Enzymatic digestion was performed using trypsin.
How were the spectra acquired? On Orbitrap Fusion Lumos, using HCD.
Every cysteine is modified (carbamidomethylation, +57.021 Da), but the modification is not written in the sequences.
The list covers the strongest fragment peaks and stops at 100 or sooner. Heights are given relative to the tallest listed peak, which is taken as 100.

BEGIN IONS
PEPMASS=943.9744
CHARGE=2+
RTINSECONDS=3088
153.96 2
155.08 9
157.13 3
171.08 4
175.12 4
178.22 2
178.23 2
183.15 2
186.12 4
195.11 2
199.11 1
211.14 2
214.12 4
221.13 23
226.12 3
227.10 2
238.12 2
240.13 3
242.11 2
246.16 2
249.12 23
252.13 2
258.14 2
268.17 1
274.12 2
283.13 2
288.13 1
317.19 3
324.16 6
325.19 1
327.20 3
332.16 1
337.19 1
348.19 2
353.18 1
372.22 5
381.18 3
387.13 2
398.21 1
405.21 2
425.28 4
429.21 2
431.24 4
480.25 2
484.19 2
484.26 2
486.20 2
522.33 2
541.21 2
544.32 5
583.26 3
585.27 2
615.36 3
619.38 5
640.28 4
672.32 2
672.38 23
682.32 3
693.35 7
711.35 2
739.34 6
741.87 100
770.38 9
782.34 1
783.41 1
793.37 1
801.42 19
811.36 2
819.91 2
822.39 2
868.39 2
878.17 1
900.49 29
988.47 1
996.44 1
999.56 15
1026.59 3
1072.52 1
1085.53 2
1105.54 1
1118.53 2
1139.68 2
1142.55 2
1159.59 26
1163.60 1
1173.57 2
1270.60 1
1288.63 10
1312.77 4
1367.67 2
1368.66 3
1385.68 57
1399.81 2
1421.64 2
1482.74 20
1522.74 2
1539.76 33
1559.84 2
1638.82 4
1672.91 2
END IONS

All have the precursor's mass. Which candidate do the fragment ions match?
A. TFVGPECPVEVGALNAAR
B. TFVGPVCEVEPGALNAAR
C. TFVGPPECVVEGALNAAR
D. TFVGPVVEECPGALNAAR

Option C: TFVGPPECVVEGALNAAR. Matched b and y ions by option: 20 for A, 19 for B, 23 for C and 19 for D.

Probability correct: 99%
Ion assignments: 741.87 is y14²⁺; 1385.68 is y13; 1539.76 is y15; 900.49 is y9; 1159.59 is y11; 672.38 is y7; 249.12 is b2; 221.13 is a2; 1482.74 is y14; 801.42 is y8; 999.56 is y10; 1288.63 is y12; 770.38 is y15²⁺; 155.08 is int(GP); 693.35 is y13²⁺; 324.16 is int(PPE); 544.32 is y5; 1638.82 is y16; 175.12 is y1; 431.24 is y4; 1368.66 is y13-NH3; 615.36 is y6; 583.26 is int(PPECV); 682.32 is int(PPECVV); 381.18 is int(GPPE); 317.19 is y3; 484.19 is int(PPEC); 227.10 is int(PE); 387.13 is int(PEC); 348.19 is b3; 585.27 is int(PECVV); 405.21 is b4; 246.16 is y2; 195.11 is int(PP); 1367.67 is y13-H2O; 1522.74 is y15-NH3; 819.91 is y16²⁺; 252.13 is int(GPP); 1142.55 is y11-NH3; 484.26 is b5-H2O; 486.20 is int(PECV); 199.11 is int(PE-CO); 783.41 is y8-H2O